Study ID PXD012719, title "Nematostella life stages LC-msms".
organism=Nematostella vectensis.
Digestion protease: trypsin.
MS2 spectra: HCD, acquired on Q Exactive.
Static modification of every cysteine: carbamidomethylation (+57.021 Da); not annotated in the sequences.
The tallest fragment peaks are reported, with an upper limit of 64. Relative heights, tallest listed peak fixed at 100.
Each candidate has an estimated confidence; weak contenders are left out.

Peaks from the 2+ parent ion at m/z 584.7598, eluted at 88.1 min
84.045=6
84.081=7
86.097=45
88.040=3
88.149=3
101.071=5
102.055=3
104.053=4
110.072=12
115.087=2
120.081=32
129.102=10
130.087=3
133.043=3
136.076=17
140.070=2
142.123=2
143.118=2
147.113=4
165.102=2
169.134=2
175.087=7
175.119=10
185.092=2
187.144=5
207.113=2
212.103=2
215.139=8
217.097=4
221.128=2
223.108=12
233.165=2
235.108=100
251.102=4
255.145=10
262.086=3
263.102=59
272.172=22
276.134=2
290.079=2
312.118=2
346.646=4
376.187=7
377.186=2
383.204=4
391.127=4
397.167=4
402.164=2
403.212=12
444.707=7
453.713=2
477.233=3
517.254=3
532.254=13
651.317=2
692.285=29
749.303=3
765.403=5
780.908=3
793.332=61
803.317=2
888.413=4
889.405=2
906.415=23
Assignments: 175.119 y(1)+ | 272.172 y(2)+ | 403.212 y(3)+ | 532.254 y(4)+ | 692.285 y(5)+ | 346.646 y(5)++ | 793.332 y(6)+ | 397.167 y(6)++ | 906.415 y(7)+ | 453.713 y(7)++ | 263.102 b(2)+ | 376.187 b(3)+ | 477.233 b(4)+ | 255.145 y(2)-NH3+ | 888.413 y(7)-H2O+ | 444.707 y(7)-H2O++ | 88.040 a(1)+ | 235.108 a(2)+ | 187.144 int LT-CO | 215.139 int LT | 262.086 int TC | 290.079 int CE | 391.127 int TCE | 84.045 E-H2O immonium | 86.097 L/I immonium | 102.055 E immonium | 104.053 M immonium | 120.081 F immonium | 133.043 C(cam) immonium
Interpretation: DFLTCEMPR
Chance of being right: 99%
Mods: only the fixed ones; Chemical formula: C49H77N13O16S2; Calculated monoisotopic mass: 1167.5053 Da; Intensity explained: 78%; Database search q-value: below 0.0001; Protein match: Tripeptidyl-peptidase 1 (NEMVEDRAFT_v1g242624, A7S3J9); Organism: Nematostella vectensis; Neutral mass: 1167.505 Da; Stretches of unproven order: D1-F2